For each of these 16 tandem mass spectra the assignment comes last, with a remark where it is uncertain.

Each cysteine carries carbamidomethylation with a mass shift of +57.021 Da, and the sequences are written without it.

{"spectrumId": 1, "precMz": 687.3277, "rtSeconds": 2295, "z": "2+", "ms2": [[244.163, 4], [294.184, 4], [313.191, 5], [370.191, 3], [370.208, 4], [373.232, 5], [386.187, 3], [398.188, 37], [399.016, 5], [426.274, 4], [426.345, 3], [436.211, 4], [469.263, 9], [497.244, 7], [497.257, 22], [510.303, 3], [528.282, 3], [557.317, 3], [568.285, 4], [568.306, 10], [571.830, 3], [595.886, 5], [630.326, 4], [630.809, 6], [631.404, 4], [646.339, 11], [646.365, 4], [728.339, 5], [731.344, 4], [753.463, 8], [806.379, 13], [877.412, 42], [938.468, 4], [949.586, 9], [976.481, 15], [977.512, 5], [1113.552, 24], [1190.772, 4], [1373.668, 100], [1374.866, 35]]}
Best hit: [Acetyl]-AFHVACPITCR
ID confidence: near certain, 99%
Runners-up: none
Elemental formula: C59H92N18O16S2
Residues whose order the peaks leave open: P7-I8, T9-R11
Assigned peaks: 370.191 = a3, 398.188 = b3, 469.263 = a4, 497.257 = b4, 630.809 = y10++, 646.339 = y5, 806.379 = y6, 877.412 = y7, 938.468 = b8, 976.481 = y8, 1113.552 = y9, 1373.668 = precursor

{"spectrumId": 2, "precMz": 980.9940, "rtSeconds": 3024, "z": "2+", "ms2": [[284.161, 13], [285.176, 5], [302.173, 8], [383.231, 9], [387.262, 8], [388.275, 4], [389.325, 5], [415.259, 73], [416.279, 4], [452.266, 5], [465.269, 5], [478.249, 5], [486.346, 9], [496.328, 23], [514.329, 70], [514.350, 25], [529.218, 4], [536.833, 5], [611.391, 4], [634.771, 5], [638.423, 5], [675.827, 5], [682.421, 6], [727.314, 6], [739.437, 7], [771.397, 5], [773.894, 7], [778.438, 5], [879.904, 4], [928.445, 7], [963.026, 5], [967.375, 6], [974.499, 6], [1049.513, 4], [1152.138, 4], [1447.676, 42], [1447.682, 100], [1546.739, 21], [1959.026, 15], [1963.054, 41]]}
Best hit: STIIVPAGSSPDEGWAAFR
ID confidence: very likely, 90%
Runners-up: none
Elemental formula: C88H133N23O28
Residues whose order the peaks leave open: S1-I3, S9-R19
Assigned peaks: 284.161 = b3-H2O, 302.173 = b3, 387.262 = a4, 415.259 = b4, 514.329 = b5, 611.391 = b6, 682.421 = b7, 739.437 = b8, 1447.676 = y14, 1546.739 = y15

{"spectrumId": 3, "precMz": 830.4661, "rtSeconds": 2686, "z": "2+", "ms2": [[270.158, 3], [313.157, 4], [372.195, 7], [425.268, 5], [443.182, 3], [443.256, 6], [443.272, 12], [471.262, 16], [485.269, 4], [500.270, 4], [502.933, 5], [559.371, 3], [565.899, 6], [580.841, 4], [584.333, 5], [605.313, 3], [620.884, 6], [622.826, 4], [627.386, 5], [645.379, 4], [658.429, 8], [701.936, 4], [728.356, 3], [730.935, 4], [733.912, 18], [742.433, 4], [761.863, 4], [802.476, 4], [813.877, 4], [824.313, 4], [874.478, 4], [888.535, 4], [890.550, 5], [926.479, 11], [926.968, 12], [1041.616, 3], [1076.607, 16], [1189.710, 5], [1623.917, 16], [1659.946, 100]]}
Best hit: GSGGLVLSTTEIEKLR
ID confidence: very likely, 90%
Runners-up: none
Elemental formula: C71H126N20O25
Residues whose order the peaks leave open: G1-L5, S8-T9, T10-E11, I12-R16
Assigned peaks: 372.195 = b5, 471.262 = b6, 584.333 = b7, 658.429 = y5, 888.535 = y7, 1076.607 = y9, 1189.710 = y10, 1659.946 = precursor

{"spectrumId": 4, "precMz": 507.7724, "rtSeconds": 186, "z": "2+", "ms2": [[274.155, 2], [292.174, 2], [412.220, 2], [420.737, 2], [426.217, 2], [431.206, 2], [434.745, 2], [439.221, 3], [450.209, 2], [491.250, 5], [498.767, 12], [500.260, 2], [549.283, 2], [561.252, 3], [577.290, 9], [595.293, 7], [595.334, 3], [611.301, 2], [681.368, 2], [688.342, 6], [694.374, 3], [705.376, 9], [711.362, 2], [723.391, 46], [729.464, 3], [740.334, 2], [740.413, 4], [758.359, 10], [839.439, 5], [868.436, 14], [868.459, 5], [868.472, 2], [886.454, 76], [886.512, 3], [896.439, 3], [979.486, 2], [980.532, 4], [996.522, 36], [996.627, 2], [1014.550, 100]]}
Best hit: KYQRYEK
ID confidence: very likely, 85%
Runners-up: none
Elemental formula: C46H71N13O13
Residues whose order the peaks leave open: Q3-R4, Y5-E6
Assigned peaks: 274.155 = b2-H2O, 439.221 = y3, 498.767 = precursor-H2O++, 705.376 = y5-H2O, 723.391 = y5, 868.436 = b6, 886.454 = y6

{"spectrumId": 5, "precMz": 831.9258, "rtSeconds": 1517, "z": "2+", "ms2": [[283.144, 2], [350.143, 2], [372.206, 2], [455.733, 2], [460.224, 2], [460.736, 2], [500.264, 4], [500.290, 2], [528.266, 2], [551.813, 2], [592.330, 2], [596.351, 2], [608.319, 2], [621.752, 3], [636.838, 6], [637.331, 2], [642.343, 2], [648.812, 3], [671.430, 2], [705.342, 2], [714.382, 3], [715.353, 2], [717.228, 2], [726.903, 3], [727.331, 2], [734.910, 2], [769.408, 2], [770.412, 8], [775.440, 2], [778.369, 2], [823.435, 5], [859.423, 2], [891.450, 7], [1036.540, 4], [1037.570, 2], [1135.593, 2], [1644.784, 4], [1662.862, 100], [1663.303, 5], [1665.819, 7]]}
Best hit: DKFHVSYQGQALNR
ID confidence: toss-up, 60%
Runners-up: none
Assigned peaks: 500.264 = a4, 528.266 = b4, 636.838 = y11++, 769.408 = y7-NH3, 859.423 = b7-H2O, 1135.593 = y10

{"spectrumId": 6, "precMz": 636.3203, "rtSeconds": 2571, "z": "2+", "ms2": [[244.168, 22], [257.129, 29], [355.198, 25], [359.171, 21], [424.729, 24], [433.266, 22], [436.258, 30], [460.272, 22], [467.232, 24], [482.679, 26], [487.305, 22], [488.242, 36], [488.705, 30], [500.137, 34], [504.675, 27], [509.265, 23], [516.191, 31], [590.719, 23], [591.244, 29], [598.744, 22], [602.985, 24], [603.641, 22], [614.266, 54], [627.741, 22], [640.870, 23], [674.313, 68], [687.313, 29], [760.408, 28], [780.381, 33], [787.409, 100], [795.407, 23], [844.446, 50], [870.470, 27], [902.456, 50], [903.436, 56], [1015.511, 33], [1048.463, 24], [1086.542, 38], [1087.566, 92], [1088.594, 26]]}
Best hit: NAALDLWDEPK
ID confidence: near certain, 99%
Runners-up: none
Elemental formula: C57H86N14O19
Residues whose order the peaks leave open: N1-A2, L4-D5, D8-E9, P10-K11
Assigned peaks: 244.168 = y2, 257.129 = b3, 355.198 = y3-H2O, 467.232 = b5-H2O, 488.242 = y4, 674.313 = y5, 787.409 = y6, 1015.511 = y8, 1086.542 = y9

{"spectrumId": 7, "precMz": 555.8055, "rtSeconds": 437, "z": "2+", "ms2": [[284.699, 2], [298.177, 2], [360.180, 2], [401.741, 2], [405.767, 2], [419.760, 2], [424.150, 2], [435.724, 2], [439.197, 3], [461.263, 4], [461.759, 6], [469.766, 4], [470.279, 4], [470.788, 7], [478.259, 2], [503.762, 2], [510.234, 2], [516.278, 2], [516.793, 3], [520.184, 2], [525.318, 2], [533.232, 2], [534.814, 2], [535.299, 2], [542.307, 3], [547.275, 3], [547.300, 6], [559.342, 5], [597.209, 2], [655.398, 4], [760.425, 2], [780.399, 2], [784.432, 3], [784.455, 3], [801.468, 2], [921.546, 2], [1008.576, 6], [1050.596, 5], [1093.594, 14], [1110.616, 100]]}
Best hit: TAHEIVERR
ID confidence: very likely, 90%
Runners-up: none
Elemental formula: C46H79N17O15
Residues whose order the peaks leave open: T1-A2, V6-E7
Assigned peaks: 439.197 = b4, 461.263 = y7-NH3++, 469.766 = y7++, 542.307 = y4-NH3, 547.300 = precursor-NH3++, 559.342 = y4, 655.398 = y5-NH3, 780.399 = b7, 784.432 = y6-NH3, 801.468 = y6, 1110.616 = precursor

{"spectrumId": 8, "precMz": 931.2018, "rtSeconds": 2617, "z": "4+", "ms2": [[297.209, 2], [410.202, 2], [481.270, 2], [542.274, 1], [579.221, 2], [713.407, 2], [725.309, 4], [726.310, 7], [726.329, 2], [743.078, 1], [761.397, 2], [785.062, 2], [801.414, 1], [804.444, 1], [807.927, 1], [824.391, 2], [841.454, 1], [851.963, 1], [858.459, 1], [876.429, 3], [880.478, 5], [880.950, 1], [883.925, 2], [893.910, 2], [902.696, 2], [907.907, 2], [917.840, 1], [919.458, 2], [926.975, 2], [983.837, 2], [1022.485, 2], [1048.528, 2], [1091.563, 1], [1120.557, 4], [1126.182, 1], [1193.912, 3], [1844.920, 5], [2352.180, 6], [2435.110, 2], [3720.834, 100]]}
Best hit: DSFNDHENLKGIAVSHEEEPWLVDENRTEALK
ID confidence: toss-up, 60%
Runners-up: none
Assigned peaks: 1048.528 = y27+++, 2352.180 = y20, 2435.110 = b21

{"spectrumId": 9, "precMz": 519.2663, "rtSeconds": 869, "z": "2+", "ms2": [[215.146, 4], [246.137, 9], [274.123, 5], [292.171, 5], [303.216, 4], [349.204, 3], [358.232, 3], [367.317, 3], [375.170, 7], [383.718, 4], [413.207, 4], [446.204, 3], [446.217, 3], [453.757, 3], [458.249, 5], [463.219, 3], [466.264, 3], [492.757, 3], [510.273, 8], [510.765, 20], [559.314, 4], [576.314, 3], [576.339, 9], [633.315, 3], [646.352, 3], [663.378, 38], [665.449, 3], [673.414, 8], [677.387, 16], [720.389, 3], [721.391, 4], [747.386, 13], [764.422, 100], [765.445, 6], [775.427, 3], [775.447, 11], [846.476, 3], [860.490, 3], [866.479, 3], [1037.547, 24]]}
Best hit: CITSLCKR
ID confidence: near certain, 98%
Runners-up: none
Elemental formula: C41H76N14O13S2
Residues whose order the peaks leave open: C1-I2, L5-C6, K7-R8
Assigned peaks: 274.123 = b2, 303.216 = y2, 375.170 = b3, 446.217 = y3-NH3, 510.273 = precursor-H2O++, 510.765 = precursor-NH3++, 559.314 = y4-NH3, 576.339 = y4, 663.378 = y5, 747.386 = y6-NH3, 764.422 = y6

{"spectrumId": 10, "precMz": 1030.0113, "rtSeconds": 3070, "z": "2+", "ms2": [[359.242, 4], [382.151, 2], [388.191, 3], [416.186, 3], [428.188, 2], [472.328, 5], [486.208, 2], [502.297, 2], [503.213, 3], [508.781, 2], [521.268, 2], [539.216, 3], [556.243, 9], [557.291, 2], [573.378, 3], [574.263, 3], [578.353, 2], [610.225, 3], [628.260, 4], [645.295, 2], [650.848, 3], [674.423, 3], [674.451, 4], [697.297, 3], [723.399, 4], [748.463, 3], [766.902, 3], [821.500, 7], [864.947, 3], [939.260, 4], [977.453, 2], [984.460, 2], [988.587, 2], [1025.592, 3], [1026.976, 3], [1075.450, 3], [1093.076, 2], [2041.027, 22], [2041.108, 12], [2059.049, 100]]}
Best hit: QEGTSAASTNSGFFTTLIAR
ID confidence: very likely, 90%
Runners-up: none
Elemental formula: C88H139N25O32
Residues whose order the peaks leave open: Q1-T4, S8-S11, G12-F13, I18-R20
Assigned peaks: 359.242 = y3, 416.186 = b4, 472.328 = y4, 503.213 = b5, 556.243 = b6-H2O, 573.378 = y5, 574.263 = b6, 628.260 = b7-NH3, 645.295 = b7, 674.423 = y6, 821.500 = y7, 1025.592 = y9

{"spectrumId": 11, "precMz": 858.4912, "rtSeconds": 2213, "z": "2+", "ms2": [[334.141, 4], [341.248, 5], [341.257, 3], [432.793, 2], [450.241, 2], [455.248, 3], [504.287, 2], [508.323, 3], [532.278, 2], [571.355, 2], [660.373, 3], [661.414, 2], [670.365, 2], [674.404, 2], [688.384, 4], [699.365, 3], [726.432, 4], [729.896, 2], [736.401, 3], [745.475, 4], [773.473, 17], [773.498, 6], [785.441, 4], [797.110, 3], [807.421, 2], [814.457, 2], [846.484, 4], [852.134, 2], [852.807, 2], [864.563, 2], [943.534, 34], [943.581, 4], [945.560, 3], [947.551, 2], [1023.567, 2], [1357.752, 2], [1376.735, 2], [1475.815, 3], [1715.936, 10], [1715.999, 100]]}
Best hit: LKVFEGVPPPYDKVK
ID confidence: very likely, 90%
Runners-up: none
Elemental formula: C83H130N18O21
Residues whose order the peaks leave open: L1-V3, F4-V7, P9-V14
Assigned peaks: 341.257 = b3, 785.441 = b14++, 846.484 = y7, 943.534 = y8

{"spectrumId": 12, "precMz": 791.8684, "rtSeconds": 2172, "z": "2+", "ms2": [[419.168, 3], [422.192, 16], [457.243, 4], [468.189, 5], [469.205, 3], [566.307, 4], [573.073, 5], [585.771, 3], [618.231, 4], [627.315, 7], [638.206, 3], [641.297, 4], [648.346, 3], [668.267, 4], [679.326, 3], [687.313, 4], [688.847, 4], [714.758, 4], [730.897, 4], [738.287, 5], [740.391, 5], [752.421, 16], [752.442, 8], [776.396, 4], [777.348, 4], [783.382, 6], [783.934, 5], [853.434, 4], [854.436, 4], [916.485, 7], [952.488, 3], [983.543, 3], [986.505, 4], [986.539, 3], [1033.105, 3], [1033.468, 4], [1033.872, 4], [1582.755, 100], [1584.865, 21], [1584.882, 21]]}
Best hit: GSDAHEAYPFLYGR
ID confidence: very likely, 90%
Runners-up: none
Elemental formula: C72H99N19O22
Residues whose order the peaks leave open: G1-H5, P9-R14
Assigned peaks: 468.189 = b5, 585.771 = b11-H2O++, 668.267 = b7, 752.421 = y6, 986.505 = y8

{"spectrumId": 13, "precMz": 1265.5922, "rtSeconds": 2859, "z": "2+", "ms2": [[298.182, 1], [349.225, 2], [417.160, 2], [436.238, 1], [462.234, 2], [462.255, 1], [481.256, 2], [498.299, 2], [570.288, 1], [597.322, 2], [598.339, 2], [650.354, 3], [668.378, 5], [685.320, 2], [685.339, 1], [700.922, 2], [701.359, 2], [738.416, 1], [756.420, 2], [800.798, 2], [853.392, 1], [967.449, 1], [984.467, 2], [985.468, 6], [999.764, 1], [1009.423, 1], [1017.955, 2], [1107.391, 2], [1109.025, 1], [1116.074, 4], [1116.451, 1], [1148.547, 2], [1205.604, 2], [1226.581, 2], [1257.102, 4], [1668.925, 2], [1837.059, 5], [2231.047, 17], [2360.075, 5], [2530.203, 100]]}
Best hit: GIEPVTASNDPMGLSMTETYSTTK
ID confidence: very likely, 90%
Runners-up: none
Elemental formula: C106H172N26O41S2
Residues whose order the peaks leave open: G1-I2, P4-V5, A7-D10, P11-Y20, S21-K24
Assigned peaks: 436.238 = y4, 597.322 = b6, 650.354 = b7-H2O, 967.449 = y18++, 984.467 = b10, 1009.423 = y19-NH3++, 1017.955 = y19++, 2231.047 = y21, 2360.075 = y22

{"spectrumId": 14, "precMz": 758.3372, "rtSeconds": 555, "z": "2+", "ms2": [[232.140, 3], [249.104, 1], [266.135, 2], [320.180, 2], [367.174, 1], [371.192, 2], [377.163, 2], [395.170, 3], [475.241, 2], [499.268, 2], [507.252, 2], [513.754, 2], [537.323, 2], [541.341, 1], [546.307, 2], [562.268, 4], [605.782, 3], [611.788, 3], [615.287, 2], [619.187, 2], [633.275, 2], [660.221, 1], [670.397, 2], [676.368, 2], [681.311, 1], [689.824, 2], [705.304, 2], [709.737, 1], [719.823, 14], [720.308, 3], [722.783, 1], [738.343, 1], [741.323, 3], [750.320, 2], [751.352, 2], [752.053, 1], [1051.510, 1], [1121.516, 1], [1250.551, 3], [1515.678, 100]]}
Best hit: HQEACSQLQDSGR
ID confidence: very likely, 90%
Runners-up: none
Elemental formula: C58H94N22O24S
Residues whose order the peaks leave open: H1-Q2, A4-L8, Q9-S11, G12-R13
Assigned peaks: 232.140 = y2, 249.104 = b2-NH3, 367.174 = a3, 377.163 = b3-H2O, 395.170 = b3, 562.268 = y5, 1121.516 = y10, 1250.551 = y11, 1515.678 = precursor

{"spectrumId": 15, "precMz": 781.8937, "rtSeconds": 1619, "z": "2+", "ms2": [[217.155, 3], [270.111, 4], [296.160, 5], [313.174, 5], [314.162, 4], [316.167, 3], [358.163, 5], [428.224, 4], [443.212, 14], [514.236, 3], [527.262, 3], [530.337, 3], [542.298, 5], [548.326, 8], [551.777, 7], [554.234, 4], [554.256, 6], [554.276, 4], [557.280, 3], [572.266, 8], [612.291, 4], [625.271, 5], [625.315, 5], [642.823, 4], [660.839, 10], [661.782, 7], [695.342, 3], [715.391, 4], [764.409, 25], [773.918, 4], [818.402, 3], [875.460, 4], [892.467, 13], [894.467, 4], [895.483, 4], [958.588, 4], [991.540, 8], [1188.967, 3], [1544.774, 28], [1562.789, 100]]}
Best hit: EIAEEVQSESKWK
ID confidence: near certain, 99%
Runners-up: none
Elemental formula: C68H107N17O25
Residues whose order the peaks leave open: E1-I2, S8-E9, S10-K13
Assigned peaks: 296.160 = b3-H2O, 316.167 = y2-NH3, 548.326 = y4, 554.256 = b5-H2O, 572.266 = b5, 625.315 = y10++, 660.839 = y11++, 764.409 = y6, 892.467 = y7, 991.540 = y8, 1562.789 = precursor

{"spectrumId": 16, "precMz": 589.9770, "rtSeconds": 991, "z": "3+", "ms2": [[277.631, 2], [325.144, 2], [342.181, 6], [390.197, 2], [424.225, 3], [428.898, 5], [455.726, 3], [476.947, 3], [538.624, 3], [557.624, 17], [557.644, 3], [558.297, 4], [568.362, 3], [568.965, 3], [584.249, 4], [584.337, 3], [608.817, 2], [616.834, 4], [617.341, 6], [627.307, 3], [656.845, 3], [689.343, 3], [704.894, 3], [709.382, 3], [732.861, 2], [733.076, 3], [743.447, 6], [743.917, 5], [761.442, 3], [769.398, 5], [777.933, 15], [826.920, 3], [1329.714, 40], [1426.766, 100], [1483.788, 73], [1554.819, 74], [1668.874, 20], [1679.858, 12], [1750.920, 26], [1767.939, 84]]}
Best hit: VNAGPPPPKREESFSR
ID confidence: very likely, 90%
Runners-up: none
Elemental formula: C77H122N24O24
Residues whose order the peaks leave open: P7-K9, R10-R16
Assigned peaks: 342.181 = b4, 455.726 = y7++, 616.834 = y10++, 617.341 = y10++ iso1, 656.845 = y11-NH3++, 769.398 = y14-NH3++, 1329.714 = y11, 1426.766 = y12, 1483.788 = y13, 1554.819 = y14, 1668.874 = y15, 1767.939 = precursor

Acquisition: Species sampled: Arabidopsis thaliana. The proteins were cleaved with trypsin. Precursors were fragmented using CID; instrument: timsTOF Pro.